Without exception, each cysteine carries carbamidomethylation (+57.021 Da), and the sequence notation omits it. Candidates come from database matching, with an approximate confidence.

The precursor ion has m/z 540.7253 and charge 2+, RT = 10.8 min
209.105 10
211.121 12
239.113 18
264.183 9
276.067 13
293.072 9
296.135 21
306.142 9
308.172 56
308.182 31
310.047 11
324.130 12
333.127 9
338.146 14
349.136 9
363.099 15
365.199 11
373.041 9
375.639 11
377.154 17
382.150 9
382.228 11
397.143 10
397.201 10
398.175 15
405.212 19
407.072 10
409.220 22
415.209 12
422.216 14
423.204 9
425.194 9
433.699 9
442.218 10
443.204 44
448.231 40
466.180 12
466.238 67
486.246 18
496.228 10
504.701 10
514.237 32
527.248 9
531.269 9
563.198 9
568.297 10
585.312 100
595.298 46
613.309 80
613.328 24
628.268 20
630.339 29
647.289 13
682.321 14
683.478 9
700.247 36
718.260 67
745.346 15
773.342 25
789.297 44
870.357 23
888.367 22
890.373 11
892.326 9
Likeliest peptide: VAHTGFCDSS
Probability: 99%
Explained intensity: 44%; Cleavages seen: 6 of 9; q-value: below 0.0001; From protein: Plasma retinol-binding protein II (rbp4, A0A8C9X4P9); Position in protein: 183-192; Precursor neutral mass: 1079.436 Da; Residues the ladder does not order: V1-H3
Peak annotations: HTG internal = 296.135; b3 = 308.172; CDS internal = 363.099; b4 = 409.220; HTGF internal = 443.204; b5-H2O = 448.231; b5 = 466.238; a6 = 585.312; b6-H2O = 595.298; b6 = 613.309; a7 = 745.346; b7 = 773.342; b8-H2O = 870.357; b8 = 888.367; y8-H2O = 892.326

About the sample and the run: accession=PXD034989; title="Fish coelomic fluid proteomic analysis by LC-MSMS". Digestion of the proteins employed trypsin. Instrument used: timsTOF Pro.